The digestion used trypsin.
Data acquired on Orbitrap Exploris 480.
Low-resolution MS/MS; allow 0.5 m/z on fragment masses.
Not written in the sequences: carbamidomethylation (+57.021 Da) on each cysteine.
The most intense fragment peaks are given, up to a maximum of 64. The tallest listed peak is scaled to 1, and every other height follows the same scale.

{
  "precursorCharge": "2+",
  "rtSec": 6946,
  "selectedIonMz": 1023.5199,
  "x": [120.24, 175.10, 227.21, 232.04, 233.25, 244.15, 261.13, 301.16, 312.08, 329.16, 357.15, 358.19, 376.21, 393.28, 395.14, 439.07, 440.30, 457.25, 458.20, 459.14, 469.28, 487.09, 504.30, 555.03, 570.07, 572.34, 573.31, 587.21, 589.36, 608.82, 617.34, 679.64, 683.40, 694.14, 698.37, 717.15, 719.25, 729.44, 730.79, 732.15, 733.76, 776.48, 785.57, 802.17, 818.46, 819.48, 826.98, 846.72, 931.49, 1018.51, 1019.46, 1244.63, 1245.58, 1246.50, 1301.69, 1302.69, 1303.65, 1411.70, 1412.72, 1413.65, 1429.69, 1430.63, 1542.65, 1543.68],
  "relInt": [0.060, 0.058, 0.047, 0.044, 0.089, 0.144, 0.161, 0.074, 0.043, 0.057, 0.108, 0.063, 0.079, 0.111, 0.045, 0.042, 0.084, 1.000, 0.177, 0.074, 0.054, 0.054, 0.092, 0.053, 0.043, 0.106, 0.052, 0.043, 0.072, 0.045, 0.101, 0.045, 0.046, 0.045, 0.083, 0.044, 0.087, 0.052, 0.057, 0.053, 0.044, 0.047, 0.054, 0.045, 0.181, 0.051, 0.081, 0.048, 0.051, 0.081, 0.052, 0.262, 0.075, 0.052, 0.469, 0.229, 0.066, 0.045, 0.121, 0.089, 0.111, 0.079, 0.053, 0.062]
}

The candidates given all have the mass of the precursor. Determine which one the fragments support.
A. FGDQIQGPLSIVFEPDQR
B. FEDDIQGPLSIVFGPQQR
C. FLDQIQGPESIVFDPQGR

(C)
Matches among the b and y ions: 2 for A, 3 for B and 17 for C.

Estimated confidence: 99%
Fragment matches:
175.10,y1
232.04,y2
233.25,a2
244.15,b2-NH3
261.13,b2
376.21,b3
440.30,y4-NH3
457.25,y4
458.20,y4 isotope
487.09,b4-NH3
504.30,b4
572.34,y5
573.31,y5 isotope
589.36,a5
617.34,b5
719.25,y6
818.46,y7
819.48,y7 isotope
826.98,y15-H2O++
931.49,y8
1018.51,y9
1019.46,y9 isotope
1244.63,y11
1245.58,y11 isotope
1301.69,y12
1302.69,y12 isotope
1411.70,y13-H2O
1412.72,y13-NH3
1413.65,y13-NH3 isotope
1429.69,y13
1430.63,y13 isotope
1542.65,y14
1543.68,y14 isotope